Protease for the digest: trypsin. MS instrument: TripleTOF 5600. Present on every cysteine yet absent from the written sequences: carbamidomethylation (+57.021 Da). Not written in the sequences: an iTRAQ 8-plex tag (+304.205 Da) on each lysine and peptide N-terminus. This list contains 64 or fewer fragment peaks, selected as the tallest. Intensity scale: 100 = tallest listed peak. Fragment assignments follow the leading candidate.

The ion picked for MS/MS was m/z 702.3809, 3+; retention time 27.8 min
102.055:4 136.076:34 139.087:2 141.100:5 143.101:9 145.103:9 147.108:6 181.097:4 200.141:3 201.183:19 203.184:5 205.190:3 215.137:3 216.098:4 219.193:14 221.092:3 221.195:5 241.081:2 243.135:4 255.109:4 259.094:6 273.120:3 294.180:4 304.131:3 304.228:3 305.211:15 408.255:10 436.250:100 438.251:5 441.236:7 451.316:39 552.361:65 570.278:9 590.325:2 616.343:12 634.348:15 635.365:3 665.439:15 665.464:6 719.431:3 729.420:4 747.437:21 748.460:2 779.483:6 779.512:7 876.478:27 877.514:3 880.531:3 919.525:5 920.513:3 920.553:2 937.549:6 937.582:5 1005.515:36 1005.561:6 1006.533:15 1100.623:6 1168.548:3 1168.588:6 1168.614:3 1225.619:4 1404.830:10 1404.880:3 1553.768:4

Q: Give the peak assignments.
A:
y1 +K 451.316
y2 +T 552.361
y3 +L 665.439
y4 +N 779.483
y5 +T 880.531
y6 +G 937.549
y7 +Y 1100.623
b1 +M 436.250
b3 +PT 634.348
b4 +L 747.437
b5 +E 876.478
b6 +E 1005.515
b7 +Y 1168.588
b8 +G 1225.619
b11 +TNL 1553.768
y6-NH3 920.553
b3-H2O 616.343
b4-H2O 729.420
a1 408.255
int(TL) 215.137
int(TN) 216.098
int(YG) 221.092
immonium E 102.055
immonium Y 136.076
intact tag 305.211

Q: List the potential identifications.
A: MPTLEEYGTNLTK, 0.99

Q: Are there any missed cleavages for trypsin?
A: None were missed.

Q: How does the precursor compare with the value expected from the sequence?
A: With a calculated m/z of 702.3851, the error comes to -6.0 ppm.

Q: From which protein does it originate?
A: Clp R domain-containing protein (Ahy_A08g041178, A0A445C1V2), residues 287 to 299; number of other genes with the same peptide: 3.

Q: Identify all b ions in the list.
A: b1, b3, b4, b5, b6, b7, b8 and b11.